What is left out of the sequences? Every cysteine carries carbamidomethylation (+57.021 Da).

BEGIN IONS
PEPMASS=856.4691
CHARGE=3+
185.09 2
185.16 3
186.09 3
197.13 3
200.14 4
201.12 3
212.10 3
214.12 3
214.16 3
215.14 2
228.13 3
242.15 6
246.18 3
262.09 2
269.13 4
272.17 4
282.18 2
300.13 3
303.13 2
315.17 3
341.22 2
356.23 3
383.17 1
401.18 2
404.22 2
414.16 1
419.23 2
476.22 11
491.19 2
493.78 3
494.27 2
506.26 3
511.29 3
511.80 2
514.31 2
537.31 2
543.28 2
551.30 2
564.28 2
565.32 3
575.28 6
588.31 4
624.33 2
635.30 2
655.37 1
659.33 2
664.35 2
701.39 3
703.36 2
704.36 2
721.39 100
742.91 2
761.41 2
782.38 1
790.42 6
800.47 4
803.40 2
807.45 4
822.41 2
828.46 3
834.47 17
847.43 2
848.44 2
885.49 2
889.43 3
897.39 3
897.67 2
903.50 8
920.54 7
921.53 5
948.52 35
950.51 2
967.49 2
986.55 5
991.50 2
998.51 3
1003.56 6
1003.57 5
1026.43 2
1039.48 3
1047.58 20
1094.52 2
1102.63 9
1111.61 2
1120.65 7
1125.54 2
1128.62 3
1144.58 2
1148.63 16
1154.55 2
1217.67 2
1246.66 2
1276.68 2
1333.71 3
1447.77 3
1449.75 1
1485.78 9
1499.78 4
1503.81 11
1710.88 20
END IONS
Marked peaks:
246.18  y2+
537.31  y4+
624.33  y5+
721.39  y6+
834.47  y7+
948.52  y8+
1047.58  y9+
1148.63  y10+
1276.68  y11+
1333.71  y12+
1447.77  y13+
242.15  b2+
341.22  b3+
565.32  b5+
807.45  b7+
404.22  b7++
920.54  b8+
511.29  b9++
1120.65  b10+
356.23  y3-H2O+
704.36  y6-NH3+
790.42  b7-NH3+
903.50  b8-NH3+
1003.57  b9-H2O+
1102.63  b10-H2O+
1217.67  b11-NH3+
701.39  b13-H2O++
1503.81  b14-NH3+
214.16  a2+
185.09  internal-PS
186.09  internal-GQ
197.13  internal-IT-H2O
200.14  internal-NI-CO
201.12  internal-TV
214.12  internal-VN
215.14  internal-IT
228.13  internal-NI
300.13  internal-NGQ
315.17  internal-TVN
401.18  internal-NGQT
476.22  internal-PSYQ
575.28  internal-PSYQV
Suggested sequence: QLVSHK(+43.01)AITVNGQTVNIPSYQVK
How sure: fairly confident
Close rivals: n/a
Formula: C113H187N33O35 | Precursor mass error: -0.5 ppm | Share of listed intensity explained: 67% | Bond coverage: 17 of 22 | Protein match: Small ribosomal subunit protein uS4 (rpsD, O52759) | Location: 116-138 | Species: Pseudomonas aeruginosa | Precursor neutral mass: 2566.385 Da | Stretches of unproven order: Q1-L2, S4-H5, K6-A7, Y20-Q21, V22-K23

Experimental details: Source species: Pseudomonas aeruginosa BWHPSA046. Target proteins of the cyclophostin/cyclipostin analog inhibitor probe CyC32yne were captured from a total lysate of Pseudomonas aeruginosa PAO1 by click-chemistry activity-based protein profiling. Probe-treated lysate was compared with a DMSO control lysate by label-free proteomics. Conditions of this sample: strain: PAO1; material: total cell lysate; extract: streptavidin enrichment of desthiobiotin-clicked proteins. Enzymatic digestion was performed using trypsin. Instrument used: Q Exactive Plus. Peaks come from MaxQuant's processed lists, in which most multiply charged fragments are given as 1+.